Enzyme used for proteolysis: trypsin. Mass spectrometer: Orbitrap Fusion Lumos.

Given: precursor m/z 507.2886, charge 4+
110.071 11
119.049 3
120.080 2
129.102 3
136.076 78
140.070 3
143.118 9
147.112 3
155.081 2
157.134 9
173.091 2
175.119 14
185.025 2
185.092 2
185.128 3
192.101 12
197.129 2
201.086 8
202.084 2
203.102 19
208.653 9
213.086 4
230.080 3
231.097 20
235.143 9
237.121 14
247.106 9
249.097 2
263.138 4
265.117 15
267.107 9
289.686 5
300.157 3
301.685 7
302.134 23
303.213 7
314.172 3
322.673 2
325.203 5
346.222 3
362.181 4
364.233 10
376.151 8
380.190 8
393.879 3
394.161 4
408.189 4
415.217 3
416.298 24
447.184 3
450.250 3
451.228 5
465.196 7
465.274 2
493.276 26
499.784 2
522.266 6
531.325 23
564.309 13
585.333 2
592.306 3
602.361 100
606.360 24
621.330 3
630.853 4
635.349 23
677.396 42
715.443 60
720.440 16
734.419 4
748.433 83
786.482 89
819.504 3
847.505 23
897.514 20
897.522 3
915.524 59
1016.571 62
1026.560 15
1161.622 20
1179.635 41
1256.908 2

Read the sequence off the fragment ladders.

A neutral mass of 2025.125 Da follows from the precursor at m/z 507.2886 with charge 4+.

y-ion series, C-terminus onward, starting at 19.018 (water plus a proton):
y1 175.119: +156.101 = R
y2 303.213: +128.094 = K
y3 416.298: +113.085 = L/I
y4 531.325: +115.027 = D
y5 602.361: +71.036 = A
y6 715.443: +113.082 = L/I
y7 786.482: +71.039 = A
y8 915.524: +129.042 = E
y9 1016.571: +101.047 = T
y10 1179.635: +163.064 = Y
How far from the last y ion to MH+? 846.50 = an unassigned stretch

From the N-terminus, the b series, with one proton (1.007) as its origin:
b 364.233: +363.226 = an unassigned stretch
b 493.276: +129.043 = E
b 606.360: +113.084 = L/I
b 677.396: +71.036 = A
b 748.433: +71.037 = A
b 847.505: +99.072 = V

These steps get as far as [363.226 Da]ELAAVYTEALADLKR, leaving the gaps open. Read L as L or I.

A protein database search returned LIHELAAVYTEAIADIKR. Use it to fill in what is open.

The gap of 363.226 is LIH, calculated 363.227.
Peptide mass: 2025.126 Da (calculated).

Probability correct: 0.99
Labelled peaks:
- y_1, 175.119
- y_2, 303.213
- y_3, 416.298
- y_3++, 208.653
- y_4, 531.325
- y_5, 602.361
- y_5++, 301.685
- y_6, 715.443
- y_7, 786.482
- y_8, 915.524
- y_9, 1016.571
- y_10, 1179.635
- y_10+++, 393.879
- b_3, 364.233
- b_4, 493.276
- b_5, 606.360
- b_6, 677.396
- b_7, 748.433
- b_8, 847.505
- y_5-NH3, 585.333
- y_8-H2O, 897.514
- y_9-H2O++, 499.784
- y_10-H2O, 1161.622
- y_11-H2O++, 630.853
- b_3-H2O, 346.222
- a_7, 720.440
- a_8, 819.504
- internal LA-CO, 157.134
- internal EA-CO, 173.091
- internal LA, 185.128
- internal EA, 201.086
- internal TE-CO, 203.102
- internal TE-H2O, 213.086
- internal TE, 231.097
- internal VY-CO, 235.143
- internal YT-CO, 237.121
- internal YT-H2O, 247.106
- internal HE-H2O, 249.097
- internal VY, 263.138
- internal YT, 265.117
- internal HE, 267.107
- internal IAD, 300.157
- internal TEA, 302.134
- internal ELA, 314.172
- internal IHE-H2O, 362.181
- internal YTE-H2O, 376.151
- internal IHE, 380.190
- internal YTE, 394.161
- internal TEAI, 415.217
- internal HELA, 451.228
- internal YTEA, 465.196
- imm(H), 110.071
- imm(Y), 136.076